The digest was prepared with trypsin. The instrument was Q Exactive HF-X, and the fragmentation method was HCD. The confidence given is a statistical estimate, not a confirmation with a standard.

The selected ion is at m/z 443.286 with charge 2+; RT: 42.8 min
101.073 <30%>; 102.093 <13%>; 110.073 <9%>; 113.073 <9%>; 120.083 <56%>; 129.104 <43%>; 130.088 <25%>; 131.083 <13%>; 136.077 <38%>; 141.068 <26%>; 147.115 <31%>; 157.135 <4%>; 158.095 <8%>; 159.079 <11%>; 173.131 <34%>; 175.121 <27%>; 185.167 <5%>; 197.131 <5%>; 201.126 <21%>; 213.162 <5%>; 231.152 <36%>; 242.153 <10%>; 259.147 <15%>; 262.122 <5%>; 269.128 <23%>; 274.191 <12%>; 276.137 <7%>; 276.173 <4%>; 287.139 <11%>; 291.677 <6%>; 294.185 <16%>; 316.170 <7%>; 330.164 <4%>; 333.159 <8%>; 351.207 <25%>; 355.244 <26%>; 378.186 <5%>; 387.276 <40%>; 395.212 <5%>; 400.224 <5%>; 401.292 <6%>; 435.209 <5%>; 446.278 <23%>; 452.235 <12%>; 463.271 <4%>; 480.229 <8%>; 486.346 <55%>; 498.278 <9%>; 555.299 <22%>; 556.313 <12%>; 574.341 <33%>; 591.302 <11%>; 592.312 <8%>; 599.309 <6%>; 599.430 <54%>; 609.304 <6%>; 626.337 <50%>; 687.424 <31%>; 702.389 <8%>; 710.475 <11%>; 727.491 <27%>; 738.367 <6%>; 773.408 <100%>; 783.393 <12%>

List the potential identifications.
GTQLVLVR, probability 0.99

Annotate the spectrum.
486.35 -> y4, 599.43 -> y5, 387.28 -> y3, 101.07 -> immonium Q, 727.49 -> y6, 175.12 -> y1, 141.07 -> b2-H2O, 269.13 -> b3-H2O, 131.08 -> a2, 274.19 -> y2, 287.14 -> b3, 159.08 -> b2, 158.10 -> y1-NH3, 400.22 -> b4

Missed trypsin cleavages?
No missed cleavages.

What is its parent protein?
2,3-bisphosphoglycerate-dependent phosphoglycerate mutase (gpmA, A0AB35G0E4, Leuconostoc gelidum), residues 2 to 9.

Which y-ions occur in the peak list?
y1, y2, y3, y4, y5 and y6.

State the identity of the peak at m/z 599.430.
Identity of m/z 599.430: y5 - the last 5 residues (LVLVR), charge 1+.